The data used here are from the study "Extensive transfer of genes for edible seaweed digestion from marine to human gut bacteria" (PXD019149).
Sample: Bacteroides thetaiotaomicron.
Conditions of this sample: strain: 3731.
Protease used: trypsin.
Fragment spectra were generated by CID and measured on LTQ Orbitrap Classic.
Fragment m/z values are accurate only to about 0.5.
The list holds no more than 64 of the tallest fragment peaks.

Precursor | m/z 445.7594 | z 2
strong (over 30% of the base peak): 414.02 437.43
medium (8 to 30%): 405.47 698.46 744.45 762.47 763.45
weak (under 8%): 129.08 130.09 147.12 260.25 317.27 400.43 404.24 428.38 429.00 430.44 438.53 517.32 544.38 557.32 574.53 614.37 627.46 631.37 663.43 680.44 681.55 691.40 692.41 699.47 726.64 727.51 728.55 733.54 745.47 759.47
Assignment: KAM[Oxidation]NIGLK
Certainty: 50%
Lower-ranked matches: KAM[Oxidation]NLGLK (prob. 50%)
The sequence fits with Ile and with Leu.
Measured neutral mass: 889.504 Da
Ion assignments, assuming the first:
m/z 129.08: y1-H2O+
m/z 147.12: y1+
m/z 260.25: y2+
m/z 317.27: y3+
m/z 631.37: b6+
m/z 691.40: y6+
m/z 692.41: y6+ 13C
m/z 727.51: b7-NH3+
m/z 728.55: b7-NH3+ 13C
m/z 744.45: b7+
m/z 762.47: y7+
m/z 763.45: y7+ 13C